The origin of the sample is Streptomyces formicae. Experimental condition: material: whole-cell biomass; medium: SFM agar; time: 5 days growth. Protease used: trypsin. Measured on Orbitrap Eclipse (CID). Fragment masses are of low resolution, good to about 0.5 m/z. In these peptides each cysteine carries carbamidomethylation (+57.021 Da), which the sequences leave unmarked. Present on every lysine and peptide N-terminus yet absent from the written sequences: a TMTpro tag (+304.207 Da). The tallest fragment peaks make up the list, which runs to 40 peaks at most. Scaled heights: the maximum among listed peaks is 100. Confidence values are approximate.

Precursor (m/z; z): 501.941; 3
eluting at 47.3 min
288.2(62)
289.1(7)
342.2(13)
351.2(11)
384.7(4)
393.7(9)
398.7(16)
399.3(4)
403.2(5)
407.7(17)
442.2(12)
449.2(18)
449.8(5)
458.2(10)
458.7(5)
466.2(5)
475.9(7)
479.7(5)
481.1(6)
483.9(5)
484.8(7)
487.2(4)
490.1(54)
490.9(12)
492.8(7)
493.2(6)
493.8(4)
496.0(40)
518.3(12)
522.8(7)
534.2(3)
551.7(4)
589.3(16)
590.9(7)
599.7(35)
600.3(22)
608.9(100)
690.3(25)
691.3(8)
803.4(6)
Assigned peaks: 288.2 is y2+ | 351.2 is b4++ | 398.7 is b5-H2O++ | 403.2 is y3+ | 407.7 is b5++ | 442.2 is b1+ | 449.2 is b6-H2O++ | 458.2 is b6++ | 481.1 is y9++ | 484.8 is b7-H2O++ | 496.0 is parent-H2O+++ | 518.3 is y4+ | 522.8 is y10-H2O++ | 589.3 is y5+ | 599.7 is b9-H2O++ | 600.3 is b3+ | 608.9 is b9++ | 690.3 is y6+ | 691.3 is y6+ iso1 | 803.4 is y7+
Match: HTGTLTADDLR
Estimated probability: 99%
PTMs: only the fixed ones; Elemental formula: C57[13C]7H107N17[15N]2O22; Monoisotopic mass: 1502.8014 Da; Backbone bonds with an ion: 9 of 10; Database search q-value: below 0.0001; Source protein: Gamma-glutamyltranspeptidase (KY5_6763, A0A291QJ89); Species: Streptomyces formicae; Precursor neutral mass: 1502.801 Da